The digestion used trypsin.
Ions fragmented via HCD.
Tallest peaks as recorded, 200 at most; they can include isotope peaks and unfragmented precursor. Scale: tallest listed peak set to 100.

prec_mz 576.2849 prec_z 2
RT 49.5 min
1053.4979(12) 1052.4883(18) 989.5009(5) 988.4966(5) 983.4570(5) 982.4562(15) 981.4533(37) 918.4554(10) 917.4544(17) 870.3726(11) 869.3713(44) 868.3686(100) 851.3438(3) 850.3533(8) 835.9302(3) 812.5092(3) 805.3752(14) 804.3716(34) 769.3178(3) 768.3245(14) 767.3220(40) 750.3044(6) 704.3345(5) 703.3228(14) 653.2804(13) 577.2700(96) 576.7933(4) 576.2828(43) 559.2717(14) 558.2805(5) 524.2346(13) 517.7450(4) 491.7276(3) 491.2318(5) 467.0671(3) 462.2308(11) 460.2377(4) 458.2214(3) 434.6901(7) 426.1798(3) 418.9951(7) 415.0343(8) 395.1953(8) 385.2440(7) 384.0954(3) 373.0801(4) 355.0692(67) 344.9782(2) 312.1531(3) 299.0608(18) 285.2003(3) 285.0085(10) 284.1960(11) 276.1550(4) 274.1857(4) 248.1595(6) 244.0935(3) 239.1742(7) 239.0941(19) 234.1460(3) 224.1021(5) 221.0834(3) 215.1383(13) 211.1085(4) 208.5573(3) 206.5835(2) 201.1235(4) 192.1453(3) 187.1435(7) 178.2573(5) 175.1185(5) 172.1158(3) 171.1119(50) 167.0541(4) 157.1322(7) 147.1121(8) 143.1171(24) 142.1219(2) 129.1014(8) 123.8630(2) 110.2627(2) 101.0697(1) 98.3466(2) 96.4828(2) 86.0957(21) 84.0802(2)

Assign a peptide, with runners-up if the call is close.
VAITNEEM(+15.99)TK
Certainty: 99%

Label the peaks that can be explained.
y1 at 147.1121; y2 at 248.1595; y3 at 395.1953; y4 at 524.2346; y5 at 653.2804; y6 at 767.3220; y7 at 868.3686; y7++ at 434.6901; y8 at 981.4533; y8++ at 491.2318; y9 at 1052.4883; b2 at 171.1119; b3 at 284.1960; b4 at 385.2440; y1-H2O at 129.1014; y4-CH4SO at 460.2377; y6-CH4SO at 703.3228; y7-CH4SO at 804.3716; y7-H2O at 850.3533; y7-NH3 at 851.3438; y7-NH3++ at 426.1798; y8-CH4SO at 917.4544; y9-CH4SO at 988.4966; y9-H2O++ at 517.7450; a2 at 143.1171; parent++ at 576.2828; internal IT-CO at 187.1435; internal IT at 215.1383; internal NE at 244.0935; internal ITNE at 458.2214; K-NH3 immonium at 84.0802; L/I immonium at 86.0957; b2 13C at 172.1158; b3 13C at 285.2003; y6 13C at 768.3245; y7-CH4SO 13C at 805.3752; y7 13C at 869.3713; y7 13C2 at 870.3726; y8-CH4SO 13C at 918.4554; y8 13C at 982.4562; y8 13C2 at 983.4570; y9-CH4SO 13C at 989.5009; y9 13C at 1053.4979

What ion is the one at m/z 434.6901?
The peak at m/z 434.6901 is y7++: the last 7 residues (TNEEMTK), charge 2+.